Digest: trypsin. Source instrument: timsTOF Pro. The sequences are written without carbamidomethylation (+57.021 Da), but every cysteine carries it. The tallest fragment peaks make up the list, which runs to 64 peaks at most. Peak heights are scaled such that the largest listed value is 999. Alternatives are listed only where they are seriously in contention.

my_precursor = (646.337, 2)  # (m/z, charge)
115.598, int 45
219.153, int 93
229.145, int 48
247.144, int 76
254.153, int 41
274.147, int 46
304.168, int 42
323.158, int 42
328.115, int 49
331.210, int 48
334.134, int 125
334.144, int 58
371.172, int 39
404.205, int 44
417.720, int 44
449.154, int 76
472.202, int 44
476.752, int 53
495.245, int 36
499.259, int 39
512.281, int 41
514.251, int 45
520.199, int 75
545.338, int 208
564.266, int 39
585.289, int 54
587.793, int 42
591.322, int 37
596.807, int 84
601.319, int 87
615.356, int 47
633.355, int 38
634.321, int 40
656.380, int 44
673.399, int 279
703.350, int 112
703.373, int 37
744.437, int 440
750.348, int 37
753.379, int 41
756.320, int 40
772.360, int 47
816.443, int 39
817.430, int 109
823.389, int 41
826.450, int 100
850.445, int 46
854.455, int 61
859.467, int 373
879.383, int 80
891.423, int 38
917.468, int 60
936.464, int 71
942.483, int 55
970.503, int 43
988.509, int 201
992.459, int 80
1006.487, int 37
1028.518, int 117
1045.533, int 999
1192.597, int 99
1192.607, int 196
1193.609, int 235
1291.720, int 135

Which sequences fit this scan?
VFGEDAQTLGVR
Certainty: confident, 99%

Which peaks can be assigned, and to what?
a(2) = 219.153, b(2) = 247.144, b(3) = 304.168, y(3) = 331.210, y(5) = 545.338, y(11)-H2O^2 = 587.793, y(11)^2 = 596.807, y(6)-NH3 = 656.380, y(6) = 673.399, y(7) = 744.437, y(8) = 859.467, y(9)-H2O = 970.503, y(9) = 988.509, y(10)-NH3 = 1028.518, y(10) = 1045.533, y(11) = 1192.597

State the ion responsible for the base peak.
m/z 1045.533 = y(10); the last 10 residues (GEDAQTLGVR), charge 1+.

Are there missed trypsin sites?
No site was missed.

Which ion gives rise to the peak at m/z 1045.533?
The signal at m/z 1045.533 corresponds to y(10), namely the last 10 residues (GEDAQTLGVR), charge 1+.